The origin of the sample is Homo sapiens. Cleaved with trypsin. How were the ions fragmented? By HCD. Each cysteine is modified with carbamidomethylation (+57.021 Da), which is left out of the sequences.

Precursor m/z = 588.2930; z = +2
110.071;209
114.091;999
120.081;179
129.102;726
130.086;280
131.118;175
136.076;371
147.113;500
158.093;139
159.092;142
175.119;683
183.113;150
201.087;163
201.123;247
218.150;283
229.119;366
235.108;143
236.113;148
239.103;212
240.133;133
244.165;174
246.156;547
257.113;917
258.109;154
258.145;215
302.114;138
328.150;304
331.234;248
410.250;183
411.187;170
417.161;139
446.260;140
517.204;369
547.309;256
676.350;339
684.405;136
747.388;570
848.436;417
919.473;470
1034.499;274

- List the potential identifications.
    (ac)-VDATAETDLAK (0.99)

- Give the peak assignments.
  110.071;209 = none
114.091;999 = a1+
120.081;179 = none
129.102;726 = y1-H2O+
130.086;280 = y1-NH3+
131.118;175 = none
136.076;371 = none
147.113;500 = y1+
158.093;139 = none
159.092;142 = none
175.119;683 = none
183.113;150 = none
201.087;163 = internal-AE
201.123;247 = y2-NH3+
218.150;283 = y2+
229.119;366 = a2+
235.108;143 = none
236.113;148 = none
239.103;212 = b2-H2O+
240.133;133 = none
244.165;174 = none
246.156;547 = none
257.113;917 = b2+
258.109;154 = none
258.145;215 = none
302.114;138 = none
328.150;304 = b3+
331.234;248 = y3+
410.250;183 = none
411.187;170 = b4-H2O+
417.161;139 = internal-AETD
446.260;140 = y4+
517.204;369 = none
547.309;256 = y5+
676.350;339 = y6+
684.405;136 = none
747.388;570 = y7+
848.436;417 = y8+
919.473;470 = y9+
1034.499;274 = y10+